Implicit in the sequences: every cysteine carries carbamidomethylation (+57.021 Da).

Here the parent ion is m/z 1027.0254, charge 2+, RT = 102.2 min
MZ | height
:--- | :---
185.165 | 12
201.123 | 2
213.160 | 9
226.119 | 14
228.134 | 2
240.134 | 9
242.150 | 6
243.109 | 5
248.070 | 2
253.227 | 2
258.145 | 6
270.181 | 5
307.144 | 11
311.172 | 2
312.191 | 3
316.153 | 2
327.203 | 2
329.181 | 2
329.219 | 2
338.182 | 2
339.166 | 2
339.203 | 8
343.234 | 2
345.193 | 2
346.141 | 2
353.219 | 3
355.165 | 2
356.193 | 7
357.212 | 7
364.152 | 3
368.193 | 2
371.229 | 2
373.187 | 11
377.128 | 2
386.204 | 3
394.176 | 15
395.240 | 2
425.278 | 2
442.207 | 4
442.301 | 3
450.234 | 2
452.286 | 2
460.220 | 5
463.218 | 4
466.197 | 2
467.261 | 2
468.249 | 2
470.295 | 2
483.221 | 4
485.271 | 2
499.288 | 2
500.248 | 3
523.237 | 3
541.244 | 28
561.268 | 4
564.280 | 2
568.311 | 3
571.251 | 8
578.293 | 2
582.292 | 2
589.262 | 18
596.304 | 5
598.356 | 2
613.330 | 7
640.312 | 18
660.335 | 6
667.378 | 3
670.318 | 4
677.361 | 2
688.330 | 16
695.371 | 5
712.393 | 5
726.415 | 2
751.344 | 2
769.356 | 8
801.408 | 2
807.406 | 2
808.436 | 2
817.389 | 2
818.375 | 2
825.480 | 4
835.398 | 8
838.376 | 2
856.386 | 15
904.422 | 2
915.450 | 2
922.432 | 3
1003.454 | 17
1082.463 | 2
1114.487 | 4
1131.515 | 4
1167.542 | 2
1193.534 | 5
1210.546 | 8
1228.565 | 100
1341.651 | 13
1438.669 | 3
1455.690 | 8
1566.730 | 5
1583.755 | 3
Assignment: VIGSLQNLPQFSEVFSCK, probability 0.99
Mods: only the fixed ones
Backbone bonds with an ion: 15 of 17
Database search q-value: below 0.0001
From protein: Peptidase M13 C-terminal domain-containing protein (g.26127, A0A1B6EU82)
Residues: 602-619
Residues whose order the peaks leave open: V1-I2, C17-K18
Identified fragments: 185.165: a2, 201.123: internal-SL, 213.160: b2, 226.119: internal-PQ, 228.134: internal-NL, 240.134: internal-IGS-18, 242.150: internal-LQ, 243.109: internal-QN, 248.070: internal-SC, 258.145: internal-IGS, 270.181: b3, 307.144: y2, 311.172: internal-SLQ-18, 316.153: internal-SEV, 329.181: internal-SLQ, 329.219: a4, 339.203: b4-18, 346.141: internal-FSE-18, 356.193: internal-LQN, 357.212: b4, 364.152: internal-FSE, 371.229: internal-IGSL, 373.187: internal-PQF, 386.204: internal-GSLQ, 394.176: y3, 442.301: a5, 452.286: b5-18, 460.220: internal-PQFS, 463.218: internal-FSEV, 470.295: b5, 523.237: y4-18, 541.244: y4, 589.262: internal-PQFSE, 598.356: b6, 640.312: y5, 688.330: internal-PQFSEV, 695.371: b7-17, 712.393: b7, 751.344: y6-18, 769.356: y6, 825.480: b8, 838.376: y7-18, 856.386: y7, 1003.454: y8, 1114.487: y9-17, 1131.515: y9, 1210.546: y10-18, 1228.565: y10, 1341.651: y11, 1438.669: y12-17, 1455.690: y12, 1566.730: y13-17, 1583.755: y13

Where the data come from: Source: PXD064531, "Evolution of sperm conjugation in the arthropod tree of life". Recorded for this sample: organism: Cuerna striata; material: spermatostyles (pooled from several males); extract: SDS-PAGE gel slice, in-gel tryptic digest; fraction: gel slice 2. The protein sample was treated with trypsin for digestion. Instrument used: Orbitrap Fusion Lumos.